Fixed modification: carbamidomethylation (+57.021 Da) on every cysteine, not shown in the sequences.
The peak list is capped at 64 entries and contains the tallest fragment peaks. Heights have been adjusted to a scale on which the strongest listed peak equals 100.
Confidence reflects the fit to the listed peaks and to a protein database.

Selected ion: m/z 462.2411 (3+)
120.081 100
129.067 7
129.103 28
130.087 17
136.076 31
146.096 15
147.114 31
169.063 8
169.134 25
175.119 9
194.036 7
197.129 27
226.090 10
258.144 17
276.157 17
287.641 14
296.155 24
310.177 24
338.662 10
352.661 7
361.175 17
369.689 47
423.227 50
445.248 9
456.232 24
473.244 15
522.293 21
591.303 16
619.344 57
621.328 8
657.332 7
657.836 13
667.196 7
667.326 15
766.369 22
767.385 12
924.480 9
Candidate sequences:
  ANNRYFPVFEK | high
Molecular formula: C65H93N17O17; Theoretical neutral mass: 1383.6935 Da; Matched intensity: 69%; Bond coverage: 7 of 10
Peak identities:
mz,ion
120.081,imm(F)
129.103,y1-H2O
130.087,y1-NH3
136.076,imm(Y)
147.114,y1
169.063,b2-NH3
169.134,int(PV-CO)
197.129,int(PV)
258.144,y2-H2O
276.157,y2
310.177,y5²⁺
423.227,y3
456.232,b4
473.244,int(PVFE)
522.293,y4
591.303,y9-H2O²⁺
619.344,y5
657.332,y10²⁺
766.369,b6

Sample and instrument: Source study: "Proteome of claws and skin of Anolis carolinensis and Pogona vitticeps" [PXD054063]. Species in the dataset: Anolis carolinensis and Pogona vitticeps. Conditions of this sample: material: back skin. The enzyme used for digestion was trypsin. The measurements used Orbitrap Exploris 480 as the mass spectrometer and HCD for fragmentation.